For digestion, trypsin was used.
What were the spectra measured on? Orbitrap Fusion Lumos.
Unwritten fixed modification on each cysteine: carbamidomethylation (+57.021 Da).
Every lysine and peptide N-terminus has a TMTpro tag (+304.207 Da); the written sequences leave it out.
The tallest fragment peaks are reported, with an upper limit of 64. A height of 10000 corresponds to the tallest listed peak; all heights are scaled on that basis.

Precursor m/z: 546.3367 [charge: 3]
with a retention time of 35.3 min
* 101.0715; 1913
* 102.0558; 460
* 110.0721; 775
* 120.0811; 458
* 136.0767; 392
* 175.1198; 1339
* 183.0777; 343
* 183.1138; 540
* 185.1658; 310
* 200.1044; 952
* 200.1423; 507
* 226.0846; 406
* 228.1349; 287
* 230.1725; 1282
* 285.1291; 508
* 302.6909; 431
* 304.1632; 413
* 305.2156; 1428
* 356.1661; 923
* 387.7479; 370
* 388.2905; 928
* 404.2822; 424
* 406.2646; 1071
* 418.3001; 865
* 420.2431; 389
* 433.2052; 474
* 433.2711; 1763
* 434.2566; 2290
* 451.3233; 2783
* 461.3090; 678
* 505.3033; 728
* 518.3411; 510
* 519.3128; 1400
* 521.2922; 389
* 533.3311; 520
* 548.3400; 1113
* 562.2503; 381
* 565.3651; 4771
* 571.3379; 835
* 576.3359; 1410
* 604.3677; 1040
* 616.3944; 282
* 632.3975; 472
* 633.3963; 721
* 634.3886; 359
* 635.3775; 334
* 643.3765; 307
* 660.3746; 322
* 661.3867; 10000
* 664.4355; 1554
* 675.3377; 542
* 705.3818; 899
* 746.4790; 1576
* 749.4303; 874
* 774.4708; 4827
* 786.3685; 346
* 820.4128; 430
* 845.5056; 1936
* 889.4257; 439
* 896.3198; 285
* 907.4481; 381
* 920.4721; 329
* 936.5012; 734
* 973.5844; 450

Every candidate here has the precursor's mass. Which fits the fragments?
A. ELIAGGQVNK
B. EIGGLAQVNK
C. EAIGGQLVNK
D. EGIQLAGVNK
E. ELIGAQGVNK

Option B.

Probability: 0.99
Explained peaks: 101.0715 = immonium Q | 102.0558 = immonium E | 200.1044 = int AQ | 200.1423 = int QV-CO | 228.1349 = int QV | 305.2156 = tag ion | 406.2646 = a1 | 434.2566 = b1 | 451.3233 = y1 | 548.3400 = y2-NH3 | 565.3651 = y2 | 604.3677 = b3 | 633.3963 = a4 | 643.3765 = b4-H2O | 661.3867 = b4 | 664.4355 = y3 | 746.4790 = a5 | 774.4708 = b5 | 845.5056 = b6